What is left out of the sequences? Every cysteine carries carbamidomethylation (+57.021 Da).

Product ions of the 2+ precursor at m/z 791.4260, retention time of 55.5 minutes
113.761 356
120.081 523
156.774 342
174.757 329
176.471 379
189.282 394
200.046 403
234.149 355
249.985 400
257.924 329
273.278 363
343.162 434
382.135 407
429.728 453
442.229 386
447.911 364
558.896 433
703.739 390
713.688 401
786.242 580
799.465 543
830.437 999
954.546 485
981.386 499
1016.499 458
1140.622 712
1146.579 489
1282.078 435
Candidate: LDNVWGVGGGQRPVK [0.60]
Observed mass: 1580.837 Da
Peaks accounted for:
113.761 356 unassigned
120.081 523 unassigned
156.774 342 unassigned
174.757 329 unassigned
176.471 379 unassigned
189.282 394 unassigned
200.046 403 unassigned
234.149 355 unassigned
249.985 400 unassigned
257.924 329 unassigned
273.278 363 unassigned
343.162 434 b3
382.135 407 unassigned
429.728 453 unassigned
442.229 386 b4
447.911 364 unassigned
558.896 433 unassigned
703.739 390 unassigned
713.688 401 unassigned
786.242 580 unassigned
799.465 543 unassigned
830.437 999 unassigned
954.546 485 y10
981.386 499 unassigned
1016.499 458 unassigned
1140.622 712 y11
1146.579 489 unassigned
1282.078 435 unassigned

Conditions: Sample source (organism): Sparus aurata. Experimental condition: material: liver; trial: net handling; time: 45 days. The digesting enzyme was trypsin. What were the spectra measured on? Q Exactive.